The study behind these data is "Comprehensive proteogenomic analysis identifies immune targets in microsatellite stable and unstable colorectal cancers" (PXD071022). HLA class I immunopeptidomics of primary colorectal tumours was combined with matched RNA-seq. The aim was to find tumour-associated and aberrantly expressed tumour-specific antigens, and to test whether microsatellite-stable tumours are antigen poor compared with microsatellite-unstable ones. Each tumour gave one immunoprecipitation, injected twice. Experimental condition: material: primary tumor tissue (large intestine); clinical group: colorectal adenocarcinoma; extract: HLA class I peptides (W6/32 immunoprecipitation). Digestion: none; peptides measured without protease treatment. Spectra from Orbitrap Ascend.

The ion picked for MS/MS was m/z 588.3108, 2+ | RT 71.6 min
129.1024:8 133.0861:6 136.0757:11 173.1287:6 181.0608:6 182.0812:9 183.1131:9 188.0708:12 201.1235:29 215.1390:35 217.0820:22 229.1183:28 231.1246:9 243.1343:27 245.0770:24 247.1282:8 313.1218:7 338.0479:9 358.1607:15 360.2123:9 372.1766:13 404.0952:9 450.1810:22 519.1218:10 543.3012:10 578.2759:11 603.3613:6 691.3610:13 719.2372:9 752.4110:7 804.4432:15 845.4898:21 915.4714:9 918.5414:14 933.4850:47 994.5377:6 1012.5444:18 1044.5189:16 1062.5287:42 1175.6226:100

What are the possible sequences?
IEELLKHMY (0.99)

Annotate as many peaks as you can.
imm(Y)	136.0757
y1	182.0812
a2	215.1390
b2	243.1343
y2	313.1218
b3	372.1766
y3	450.1810
y4	578.2759
y5	691.3610
y6	804.4432
b7-H2O	845.4898
y7-H2O	915.4714
y7	933.4850
b8	994.5377
y8-H2O	1044.5189
y8	1062.5287

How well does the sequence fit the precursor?
With a calculated m/z of 588.3101, the error comes to +1.2 ppm.

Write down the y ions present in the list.
y1, y2, y3, y4, y5, y6, y7 and y8.

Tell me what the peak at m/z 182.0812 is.
Peak at m/z 182.0812, assigned y1: the last residue (Y), charge 1+.

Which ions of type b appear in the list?
b2, b3 and b8.